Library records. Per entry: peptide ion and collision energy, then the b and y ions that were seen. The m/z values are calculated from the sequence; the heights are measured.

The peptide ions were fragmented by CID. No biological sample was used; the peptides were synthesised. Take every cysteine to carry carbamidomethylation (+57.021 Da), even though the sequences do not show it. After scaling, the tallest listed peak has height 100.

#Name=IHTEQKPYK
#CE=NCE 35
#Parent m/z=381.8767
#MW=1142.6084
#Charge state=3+
Peak m/z | height | label
:--- | :--- | :---
147.113 | 9 | y1
204.118 | 2 | y3++
251.150 | 37 | b2
268.166 | 5 | y4++
305.153 | 5 | b5++
310.176 | 5 | y2
332.195 | 30 | y5++
352.198 | 26 | b3
369.201 | 14 | b6++
396.716 | 5 | y6++
407.229 | 35 | y3
417.727 | 7 | b7++
447.240 | 100 | y7++
481.241 | 23 | b4
499.259 | 30 | b8++
515.769 | 95 | y8++
535.324 | 5 | y4
609.299 | 9 | b5
663.382 | 5 | y5
$$$$

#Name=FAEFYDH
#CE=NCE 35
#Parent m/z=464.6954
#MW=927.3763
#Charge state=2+
Peak m/z | height | label
:--- | :--- | :---
156.077 | 2 | y1
219.113 | 40 | b2
271.104 | 4 | y2
348.155 | 15 | b3
355.643 | 2 | y5++
391.161 | 1 | y6++
434.167 | 15 | y3
495.224 | 5 | b4
581.235 | 39 | y4
658.287 | 6 | b5
710.278 | 100 | y5
773.314 | 1 | b6
781.315 | 12 | y6
$$$$

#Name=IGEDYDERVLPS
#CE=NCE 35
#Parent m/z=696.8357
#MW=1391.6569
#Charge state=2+
Peak m/z | height | label
:--- | :--- | :---
203.103 | 11 | y2
300.155 | 1 | b3
316.187 | 3 | y3
415.255 | 2 | y4
539.246 | 12 | b9++
571.356 | 4 | y5
578.246 | 4 | b5
595.788 | 23 | b10++
611.783 | 3 | y10++
640.294 | 1 | y11++
644.314 | 12 | b11++
815.426 | 4 | y7
978.416 | 6 | b8
1077.485 | 13 | b9
1093.516 | 3 | y9
1190.569 | 100 | b10
$$$$

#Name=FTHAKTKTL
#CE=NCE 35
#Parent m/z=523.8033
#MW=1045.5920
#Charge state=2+
Peak m/z | height | label
:--- | :--- | :---
233.150 | 16 | y2
249.123 | 3 | b2
331.216 | 1 | y6++
343.685 | 11 | b6++
361.245 | 2 | y3
386.182 | 12 | b3
399.745 | 100 | y7++
407.732 | 20 | b7++
450.269 | 23 | y8++
457.219 | 10 | b4
458.256 | 32 | b8++
462.292 | 7 | y4
585.314 | 5 | b5
590.387 | 11 | y5
661.424 | 27 | y6
686.362 | 2 | b6
798.483 | 12 | y7
814.457 | 15 | b7
$$$$